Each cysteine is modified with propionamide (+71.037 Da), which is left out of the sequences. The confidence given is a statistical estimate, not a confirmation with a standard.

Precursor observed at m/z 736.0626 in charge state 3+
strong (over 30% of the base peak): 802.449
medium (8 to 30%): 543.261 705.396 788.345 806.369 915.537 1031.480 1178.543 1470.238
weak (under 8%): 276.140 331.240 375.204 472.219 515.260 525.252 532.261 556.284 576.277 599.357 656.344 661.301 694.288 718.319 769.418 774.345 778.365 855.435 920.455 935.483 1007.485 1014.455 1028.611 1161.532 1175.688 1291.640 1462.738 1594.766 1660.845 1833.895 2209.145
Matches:
#1 LGYAGNTEPQFIIPSCIAIK, 90%
Molecular formula: C101H160N24O29S
Calculated monoisotopic mass: 2205.1504 Da
Mass error: +7.1 ppm
Explained intensity: 69%
Bond coverage: 7 of 19
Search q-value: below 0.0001
Peak assignments: 472.22: int(IPSC), 543.26: int(PSCIA), 576.28: b6, 599.36: int(PQFII), 656.34: int(PSCIAI), 705.40: y6, 802.45: y7, 806.37: b8, 915.54: y8, 1014.46: b10-NH3, 1028.61: y9, 1031.48: b10, 1161.53: b11-NH3, 1175.69: y10, 1178.54: b11, 1291.64: b12

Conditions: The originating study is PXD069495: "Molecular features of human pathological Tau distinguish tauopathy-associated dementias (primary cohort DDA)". Sample species: Homo sapiens. The peptides come from proteins digested with trypsin. For these measurements the instrument was timsTOF Pro.